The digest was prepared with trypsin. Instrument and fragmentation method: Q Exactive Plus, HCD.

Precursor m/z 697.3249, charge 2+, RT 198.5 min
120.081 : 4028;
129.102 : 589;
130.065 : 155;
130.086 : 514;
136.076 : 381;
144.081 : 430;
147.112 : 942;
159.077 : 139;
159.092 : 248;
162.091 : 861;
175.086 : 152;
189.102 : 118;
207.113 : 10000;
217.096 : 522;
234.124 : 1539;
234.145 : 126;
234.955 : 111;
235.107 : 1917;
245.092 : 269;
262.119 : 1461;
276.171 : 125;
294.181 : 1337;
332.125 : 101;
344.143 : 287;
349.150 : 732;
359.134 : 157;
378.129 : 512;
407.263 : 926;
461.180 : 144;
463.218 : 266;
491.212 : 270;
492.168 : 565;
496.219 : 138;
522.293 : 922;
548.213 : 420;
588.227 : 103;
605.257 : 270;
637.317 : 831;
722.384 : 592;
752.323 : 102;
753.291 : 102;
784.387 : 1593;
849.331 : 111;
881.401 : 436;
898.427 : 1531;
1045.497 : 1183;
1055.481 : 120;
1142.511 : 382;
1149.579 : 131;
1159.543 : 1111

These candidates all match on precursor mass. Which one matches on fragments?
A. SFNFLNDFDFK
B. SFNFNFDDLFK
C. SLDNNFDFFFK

B
Looking at matched b and y ions, we get 8 for A, 12 for B and 2 for C.

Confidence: 99%
Peak identities:
- y1 +K, 147.112
- y2 +F, 294.181
- y3 +L, 407.263
- y4 +D, 522.293
- y5 +D, 637.317
- y6 +F, 784.387
- y7 +N, 898.427
- y8 +F, 1045.497
- y9 +N, 1159.543
- b2 +SF, 235.107
- b3 +N, 349.150
- b4 +F, 496.219
- y1-H2O, 129.102
- y1-NH3, 130.086
- y2-H2O, 276.171
- y7-NH3, 881.401
- y9-NH3, 1142.511
- b2-H2O, 217.096
- b3-NH3, 332.125
- a2, 207.113
- internal-FN-CO, 234.124
- internal-FN, 262.119
- internal-DDL, 344.143
- internal-FDD, 378.129
- internal-FDDL, 491.212
- internal-NFDD, 492.168
- imm F, 120.081